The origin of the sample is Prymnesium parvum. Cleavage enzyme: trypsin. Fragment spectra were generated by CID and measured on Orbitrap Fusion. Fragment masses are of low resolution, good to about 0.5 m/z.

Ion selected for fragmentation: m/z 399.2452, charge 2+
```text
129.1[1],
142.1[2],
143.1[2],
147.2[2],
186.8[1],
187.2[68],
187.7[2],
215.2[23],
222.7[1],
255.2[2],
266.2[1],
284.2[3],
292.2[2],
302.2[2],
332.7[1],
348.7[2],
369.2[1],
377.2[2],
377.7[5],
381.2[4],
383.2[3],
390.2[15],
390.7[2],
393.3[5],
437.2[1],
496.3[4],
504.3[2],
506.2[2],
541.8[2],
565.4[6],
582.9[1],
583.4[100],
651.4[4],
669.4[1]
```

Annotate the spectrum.
y1 = 147.2, y3 = 383.2, y5 = 583.4, b2 = 215.2, b3 = 302.2, b6 = 651.4, y5-H2O = 565.4, a2 = 187.2, prec-H2O++ = 390.2

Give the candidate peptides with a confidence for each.
TISLVHK (99%)

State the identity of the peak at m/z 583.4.
mz=583.4; ion=y5; description=the last 5 residues (SLVHK), charge 1+